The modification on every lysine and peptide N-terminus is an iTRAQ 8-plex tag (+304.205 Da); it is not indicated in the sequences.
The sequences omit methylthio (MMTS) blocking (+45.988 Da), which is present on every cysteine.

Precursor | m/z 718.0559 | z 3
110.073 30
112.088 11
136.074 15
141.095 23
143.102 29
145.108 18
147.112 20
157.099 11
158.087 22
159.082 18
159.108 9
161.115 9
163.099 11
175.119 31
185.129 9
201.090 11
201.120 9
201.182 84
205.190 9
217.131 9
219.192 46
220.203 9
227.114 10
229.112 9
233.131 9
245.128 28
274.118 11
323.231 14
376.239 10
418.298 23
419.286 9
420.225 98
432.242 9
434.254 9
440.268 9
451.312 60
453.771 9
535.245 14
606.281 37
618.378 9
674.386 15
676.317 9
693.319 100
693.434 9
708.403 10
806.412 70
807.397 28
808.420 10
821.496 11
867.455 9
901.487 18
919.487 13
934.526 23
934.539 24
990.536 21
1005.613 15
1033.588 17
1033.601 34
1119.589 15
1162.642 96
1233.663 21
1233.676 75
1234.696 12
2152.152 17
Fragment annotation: 175.12 = y1 +R | 420.23 = y4 +SAS | 535.25 = y5 +D | 606.28 = y6 +A | 693.32 = y7 +S | 806.41 = y8 +L | 919.49 = y9 +L | 990.54 = y10 +A | 432.24 = b5^2 | 934.53 = b6 +A | 1033.60 = b7 +V | 1162.64 = b8 +E | 1233.68 = b9 +A | 245.13 = y2-NH3 | 901.49 = y9-H2O | 2152.15 = prec | 185.13 = internal AL | 112.09 = imm(R-NH3)
Best hit: DRVTSAVEALLSADSASR
Conf.: 99%
PTMs: only the fixed ones | Chemical formula: C82[13C]7H154N27[15N]O33 | Calculated monoisotopic mass: 2151.1438 Da | Precursor mass error: +0.9 ppm | Backbone bonds with an ion: 11 of 17 | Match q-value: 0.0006 | Protein match: Ubiquitin carboxyl-terminal hydrolase 5 (USP5, P45974) | Taxon: Homo sapiens | Precursor neutral mass: 2151.146 Da | Order not fixed by the main ion series: D1-S5, S15-S17

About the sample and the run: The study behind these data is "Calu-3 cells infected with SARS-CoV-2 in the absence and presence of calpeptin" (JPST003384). Origin (species): Homo sapiens. Sample conditions: strain: Calu-3; material: cells. Proteolysis was carried out with trypsin. Instrument for these spectra: TripleTOF 5600.